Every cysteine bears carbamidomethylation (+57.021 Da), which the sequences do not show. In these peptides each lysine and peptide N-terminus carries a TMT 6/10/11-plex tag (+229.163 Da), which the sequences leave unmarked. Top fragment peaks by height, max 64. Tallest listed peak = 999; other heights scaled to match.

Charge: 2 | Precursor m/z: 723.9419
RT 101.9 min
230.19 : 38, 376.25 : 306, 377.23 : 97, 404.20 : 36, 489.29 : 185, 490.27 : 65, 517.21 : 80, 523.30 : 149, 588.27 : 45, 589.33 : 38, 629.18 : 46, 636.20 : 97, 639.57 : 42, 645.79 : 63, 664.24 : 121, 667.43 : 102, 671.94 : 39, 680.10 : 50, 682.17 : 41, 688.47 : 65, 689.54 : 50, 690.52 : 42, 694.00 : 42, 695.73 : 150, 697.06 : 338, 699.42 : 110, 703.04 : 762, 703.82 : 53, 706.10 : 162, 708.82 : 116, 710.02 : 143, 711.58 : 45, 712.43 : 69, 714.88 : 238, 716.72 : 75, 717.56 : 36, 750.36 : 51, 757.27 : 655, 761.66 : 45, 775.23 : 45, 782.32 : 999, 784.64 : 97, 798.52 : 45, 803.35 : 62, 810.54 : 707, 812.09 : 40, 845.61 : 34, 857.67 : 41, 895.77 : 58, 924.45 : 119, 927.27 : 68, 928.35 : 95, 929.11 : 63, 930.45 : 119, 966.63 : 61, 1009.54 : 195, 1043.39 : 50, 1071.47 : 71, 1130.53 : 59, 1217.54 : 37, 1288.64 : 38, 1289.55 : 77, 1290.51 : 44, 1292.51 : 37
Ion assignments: 376.25 [y1]; 523.30 [y2]; 636.20 [y3]; 930.45 [y5]; 1130.53 [y7]; 404.20 [b2]; 517.21 [b3]; 664.24 [b4]; 924.45 [b6]; 1071.47 [b7]; 489.29 [a3]; 714.88 [parent-H2O^2]; 377.23 [y1 iso1]
Best match: SSLFFLFK
Assignment confidence: fairly high
Calculated mass: 1445.8688 Da
Cleavages seen: 7 of 7
Species: Mus musculus
Measured neutral mass: 1445.869 Da
Order not shown by the fragments: none

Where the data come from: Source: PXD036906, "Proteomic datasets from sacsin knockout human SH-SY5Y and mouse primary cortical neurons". Taxon: Mus musculus. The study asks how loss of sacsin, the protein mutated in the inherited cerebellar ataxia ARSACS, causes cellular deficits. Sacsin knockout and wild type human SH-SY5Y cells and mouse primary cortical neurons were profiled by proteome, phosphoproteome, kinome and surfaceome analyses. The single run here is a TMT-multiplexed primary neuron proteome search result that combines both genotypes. The digest was prepared with trypsin. For these spectra the fragmentation method was CID. Fragment tolerance: 0.5 m/z.